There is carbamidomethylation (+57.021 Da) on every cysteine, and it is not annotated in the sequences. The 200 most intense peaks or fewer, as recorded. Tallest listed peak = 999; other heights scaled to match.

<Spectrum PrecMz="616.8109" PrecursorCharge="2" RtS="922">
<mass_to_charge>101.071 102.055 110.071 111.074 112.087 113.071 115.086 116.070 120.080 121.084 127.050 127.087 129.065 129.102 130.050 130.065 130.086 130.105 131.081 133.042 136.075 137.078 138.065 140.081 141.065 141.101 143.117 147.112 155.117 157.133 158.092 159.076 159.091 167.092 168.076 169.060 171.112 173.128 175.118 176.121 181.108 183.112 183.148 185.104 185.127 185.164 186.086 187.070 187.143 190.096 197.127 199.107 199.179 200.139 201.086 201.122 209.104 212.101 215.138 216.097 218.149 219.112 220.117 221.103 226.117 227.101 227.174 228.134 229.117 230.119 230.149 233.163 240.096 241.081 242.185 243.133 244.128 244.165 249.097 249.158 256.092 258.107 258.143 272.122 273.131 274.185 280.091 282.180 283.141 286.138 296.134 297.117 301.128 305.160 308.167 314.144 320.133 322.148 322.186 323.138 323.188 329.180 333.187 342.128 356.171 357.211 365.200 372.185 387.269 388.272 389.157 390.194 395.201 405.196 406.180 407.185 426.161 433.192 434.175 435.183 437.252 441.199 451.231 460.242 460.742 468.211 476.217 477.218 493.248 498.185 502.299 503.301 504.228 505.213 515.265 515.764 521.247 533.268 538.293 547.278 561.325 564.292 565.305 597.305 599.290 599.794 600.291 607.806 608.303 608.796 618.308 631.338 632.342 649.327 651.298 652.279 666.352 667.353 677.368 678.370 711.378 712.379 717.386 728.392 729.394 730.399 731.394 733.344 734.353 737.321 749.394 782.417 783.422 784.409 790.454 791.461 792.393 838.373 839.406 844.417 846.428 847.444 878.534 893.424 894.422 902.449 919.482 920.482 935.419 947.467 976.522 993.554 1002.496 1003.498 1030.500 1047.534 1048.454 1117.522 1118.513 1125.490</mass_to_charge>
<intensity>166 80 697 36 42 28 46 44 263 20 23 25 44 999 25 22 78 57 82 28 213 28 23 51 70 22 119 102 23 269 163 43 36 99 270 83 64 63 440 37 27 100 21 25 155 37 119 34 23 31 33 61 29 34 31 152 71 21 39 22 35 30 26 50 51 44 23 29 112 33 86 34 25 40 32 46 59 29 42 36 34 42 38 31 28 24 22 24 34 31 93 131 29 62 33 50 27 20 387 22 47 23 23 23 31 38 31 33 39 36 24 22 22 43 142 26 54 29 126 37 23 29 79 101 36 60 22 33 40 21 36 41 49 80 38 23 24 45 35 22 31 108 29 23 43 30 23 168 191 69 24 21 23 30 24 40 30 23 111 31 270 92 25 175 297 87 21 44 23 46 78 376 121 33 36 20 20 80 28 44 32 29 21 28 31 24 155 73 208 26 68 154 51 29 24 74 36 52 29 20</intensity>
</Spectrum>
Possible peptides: {"QGQHAFIEFR": "99%"}
Modifications: none
Calculated mass: 1231.6098 Da
Intensity explained: 41%
Cleavages seen: 7 of 9
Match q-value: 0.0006
Neutral mass: 1231.607 Da
Stretches of unproven order: Q1-G2, F6-I7
Ions assigned:
y1+	175.118
y2+	322.186
y3+	451.231
y5+	711.378
y6+	782.417
y7+	919.482
y7++	460.242
y8+	1047.534
b2+	186.086
b3+	314.144
y2-NH3+	305.160
y4-NH3+	547.278
y7-NH3+	902.449
y8-NH3+	1030.500
y8-H2O++	515.265
b2-H2O+	168.076
b2-NH3+	169.060
b3-H2O+	296.134
b3-NH3+	297.117
b4-H2O+	433.192
b4-NH3+	434.175
b5-H2O+	504.228
b5-NH3+	505.213
b6-H2O+	651.298
b6-NH3+	652.279
b8-H2O+	893.424
b9-NH3++	521.247
a1+	101.071
a2+	158.092
p-H2O++	607.806
p-NH3++	608.303
internal HA-CO	181.108
internal HA	209.104
internal IE-CO	215.138
internal AF	219.112
internal IE	243.133
internal HAF	356.171
E immonium	102.055
H immonium	110.071
R-NH3 immonium	112.087
F immonium	120.080
H immonium 13C	111.074
F immonium 13C	121.084
y1+ 13C	176.121
y2+ 13C	323.188
y7++ 13C	460.742
y8-H2O++ 13C	515.764
y5+ 13C	712.379
y6+ 13C	783.422
b8-H2O+ 13C	894.422
y7+ 13C	920.482

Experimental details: Proteolysis: trypsin. Peptides were fragmented with HCD and the spectra were recorded on Q Exactive HF.